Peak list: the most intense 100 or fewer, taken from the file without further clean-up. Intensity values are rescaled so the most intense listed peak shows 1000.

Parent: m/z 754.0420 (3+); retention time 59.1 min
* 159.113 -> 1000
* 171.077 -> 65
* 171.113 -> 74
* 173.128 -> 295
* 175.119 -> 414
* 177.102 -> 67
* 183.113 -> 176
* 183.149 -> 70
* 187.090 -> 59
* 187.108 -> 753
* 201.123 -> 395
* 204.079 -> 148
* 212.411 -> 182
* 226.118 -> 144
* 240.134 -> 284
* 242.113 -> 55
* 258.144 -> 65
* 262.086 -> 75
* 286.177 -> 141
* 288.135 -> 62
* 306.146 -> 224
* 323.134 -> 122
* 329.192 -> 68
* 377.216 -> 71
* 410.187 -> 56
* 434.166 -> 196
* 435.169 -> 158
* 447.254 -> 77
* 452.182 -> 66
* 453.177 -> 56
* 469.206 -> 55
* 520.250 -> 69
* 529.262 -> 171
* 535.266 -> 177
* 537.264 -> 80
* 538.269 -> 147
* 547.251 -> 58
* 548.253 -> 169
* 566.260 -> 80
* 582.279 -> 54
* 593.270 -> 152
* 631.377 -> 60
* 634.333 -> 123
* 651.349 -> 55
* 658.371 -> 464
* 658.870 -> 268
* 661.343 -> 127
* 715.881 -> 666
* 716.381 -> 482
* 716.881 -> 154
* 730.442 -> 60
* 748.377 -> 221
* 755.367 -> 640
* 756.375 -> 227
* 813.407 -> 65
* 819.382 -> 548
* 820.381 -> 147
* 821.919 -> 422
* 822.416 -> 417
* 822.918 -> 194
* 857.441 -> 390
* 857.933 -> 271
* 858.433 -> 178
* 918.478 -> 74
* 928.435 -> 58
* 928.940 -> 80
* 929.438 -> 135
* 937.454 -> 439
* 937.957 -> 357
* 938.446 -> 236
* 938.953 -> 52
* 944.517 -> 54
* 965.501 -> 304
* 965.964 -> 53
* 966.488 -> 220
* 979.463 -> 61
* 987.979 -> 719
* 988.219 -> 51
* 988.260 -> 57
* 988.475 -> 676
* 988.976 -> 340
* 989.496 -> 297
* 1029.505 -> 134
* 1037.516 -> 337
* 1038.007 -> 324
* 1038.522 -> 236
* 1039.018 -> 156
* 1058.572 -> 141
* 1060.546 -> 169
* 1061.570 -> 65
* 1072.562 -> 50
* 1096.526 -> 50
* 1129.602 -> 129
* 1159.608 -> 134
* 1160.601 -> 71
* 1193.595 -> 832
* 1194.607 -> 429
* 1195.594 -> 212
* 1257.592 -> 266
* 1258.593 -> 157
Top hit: SVVTC(cam)APEDRVAAVASIM(ox)TQ(-nh3)R
Probability: 0.25
Alternative assignments: VTGFLGADNKPMPIPEAEAM(ox)R 0.10
Different peptides fit this precursor.
Measured neutral mass: 2259.104 Da
Labelled peaks for the leading candidate:
175.119	y1
651.349	y12(2+)
821.919	y15(2+)
857.441	y16(2+)
1037.516	y19(2+)
187.108	b2
286.177	b3
547.251	b5
937.454	b18(2+)
987.979	b19(2+)
1029.505	y10-NH3
813.407	y15-NH3(2+)
928.435	y17-H2O(2+)
928.940	b18-NH3(2+)
979.463	b19-NH3(2+)
159.113	a2
748.377	precursor-NH3(3+)
240.134	int(VAS-H2O)
258.144	int(VAS)
822.416	y15(2+) 13C
822.918	y15(2+) 13C2
929.438	b18-NH3(2+) 13C
937.957	b18(2+) 13C
988.475	b19(2+) 13C
988.976	b19(2+) 13C2

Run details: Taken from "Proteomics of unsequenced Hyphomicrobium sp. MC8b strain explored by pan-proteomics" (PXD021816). The sample derives from Hyphomicrobium sp. MC8b. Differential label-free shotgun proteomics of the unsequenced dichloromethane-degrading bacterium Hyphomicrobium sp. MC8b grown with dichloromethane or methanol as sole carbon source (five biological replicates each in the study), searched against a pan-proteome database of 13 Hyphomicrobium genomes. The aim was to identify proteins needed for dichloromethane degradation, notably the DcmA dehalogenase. Sample conditions: strain: MC8b; material: cells; medium: mineral minimal medium; time: exponential phase; genome: PRJEB40967. The enzyme used for digestion was trypsin. Acquired on Q Exactive HF.